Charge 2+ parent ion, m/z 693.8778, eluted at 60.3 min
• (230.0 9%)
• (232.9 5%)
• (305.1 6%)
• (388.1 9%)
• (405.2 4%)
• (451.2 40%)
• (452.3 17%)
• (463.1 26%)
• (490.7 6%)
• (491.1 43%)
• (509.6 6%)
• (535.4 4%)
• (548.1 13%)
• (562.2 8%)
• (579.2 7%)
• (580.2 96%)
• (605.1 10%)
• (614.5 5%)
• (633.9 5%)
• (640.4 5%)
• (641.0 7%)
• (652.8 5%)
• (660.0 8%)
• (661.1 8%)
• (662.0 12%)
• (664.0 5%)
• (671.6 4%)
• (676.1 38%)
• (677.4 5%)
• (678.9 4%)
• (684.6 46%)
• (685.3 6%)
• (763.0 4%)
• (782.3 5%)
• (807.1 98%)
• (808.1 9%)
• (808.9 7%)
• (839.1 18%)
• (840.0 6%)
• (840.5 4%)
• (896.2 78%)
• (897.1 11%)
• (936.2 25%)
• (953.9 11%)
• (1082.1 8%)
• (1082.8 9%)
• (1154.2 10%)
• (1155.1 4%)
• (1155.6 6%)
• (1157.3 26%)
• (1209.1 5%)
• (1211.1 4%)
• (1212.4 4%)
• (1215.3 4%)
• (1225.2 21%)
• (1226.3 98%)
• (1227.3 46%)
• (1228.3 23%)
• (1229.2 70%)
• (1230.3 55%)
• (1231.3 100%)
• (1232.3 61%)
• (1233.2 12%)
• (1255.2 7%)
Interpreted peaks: 451.2 -> y1 | 580.2 -> y2 | 782.3 -> y4 | 839.1 -> y5 | 896.2 -> y6 | 491.1 -> b1 | 548.1 -> b2 | 605.1 -> b3 | 807.1 -> b5 | 936.2 -> b6 | 562.2 -> y2-H2O | 463.1 -> a1 | 684.6 -> precursor-H2O++ | 452.3 -> y1 M+1 | 808.1 -> b5 M+1 | 840.0 -> y5 M+1 | 897.1 -> y6 M+1
Putative IDs:
1. [TMTpro]-WGGSDEK[TMTpro]: 95%
Modifications: a TMTpro tag on the N-terminus and a TMTpro tag on K7
Calculated monoisotopic mass: 1385.7436 Da
Bonds covered: 5 of 6
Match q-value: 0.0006
Precursor neutral mass: 1385.741 Da
Stretches of unproven order: S4-D5

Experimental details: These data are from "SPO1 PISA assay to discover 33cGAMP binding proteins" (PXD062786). Organism(s): Bacillus phage SPO1. Experimental condition: material: phage-infected cell lysate; extract: soluble protein after heat treatment (PISA); multiplexed conditions: buffer control, 3′3′-cGAMP 200 µM, 3′3′-cGG 200 µM; heat gradient 48–58 °C. Digestion of the proteins employed trypsin. Fragmentation: CID; instrument: Orbitrap Eclipse. Expect fragment mass errors of up to 0.5 m/z.